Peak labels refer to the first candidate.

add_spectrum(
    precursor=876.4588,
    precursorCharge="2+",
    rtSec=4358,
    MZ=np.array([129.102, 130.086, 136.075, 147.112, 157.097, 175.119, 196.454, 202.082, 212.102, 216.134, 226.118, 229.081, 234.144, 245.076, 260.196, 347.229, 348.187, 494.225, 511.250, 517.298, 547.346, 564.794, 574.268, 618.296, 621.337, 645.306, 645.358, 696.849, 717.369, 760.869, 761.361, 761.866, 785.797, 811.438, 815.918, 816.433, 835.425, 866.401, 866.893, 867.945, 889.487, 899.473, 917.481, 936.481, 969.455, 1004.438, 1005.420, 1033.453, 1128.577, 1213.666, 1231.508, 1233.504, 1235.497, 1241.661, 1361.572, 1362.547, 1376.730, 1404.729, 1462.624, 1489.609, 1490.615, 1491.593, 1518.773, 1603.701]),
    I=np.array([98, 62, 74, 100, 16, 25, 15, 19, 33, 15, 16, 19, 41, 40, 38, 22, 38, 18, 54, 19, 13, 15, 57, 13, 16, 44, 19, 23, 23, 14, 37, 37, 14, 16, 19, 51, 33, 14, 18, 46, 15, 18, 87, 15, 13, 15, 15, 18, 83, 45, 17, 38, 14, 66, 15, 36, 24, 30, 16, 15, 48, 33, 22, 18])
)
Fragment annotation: y1 +K = 147.112; y2 +S = 234.144; y3 +N = 348.187; y4 +Y = 511.250; y7 +PNI = 835.425; y8 +T = 936.481; b5 = 618.296; b6 +V = 717.369; b7 +V = 816.433; b8 +T = 917.481; b10 +PN = 1128.577; b10²⁺ = 564.794; b11 +I = 1241.661; b11²⁺ = 621.337; b12 +Y = 1404.729; b13 +N = 1518.773; y1-H2O = 129.102; y1-NH3 = 130.086; y2-H2O = 216.134; y4-NH3 = 494.225; b8-H2O = 899.473; a8 = 889.487; a11 = 1213.666; a12 = 1376.730; p-NH3²⁺ = 867.945; int NS = 202.082; int PN = 212.102; imm. Y = 136.075
Proposed peptides:
  RGFQEVVTPNIYNSK (prob. 0.99)
Formula: C78H122N22O24
Theoretical neutral mass: 1750.9002 Da
Explained intensity: 58%
Bonds covered: 9 of 14
Protein's organism: Sparus aurata

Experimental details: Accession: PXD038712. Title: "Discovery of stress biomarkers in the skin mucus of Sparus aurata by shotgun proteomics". Source species: Sparus aurata. Recorded for this sample: material: skin mucus; treatment: hypoxia. The protease used was trypsin. Source instrument: Q Exactive.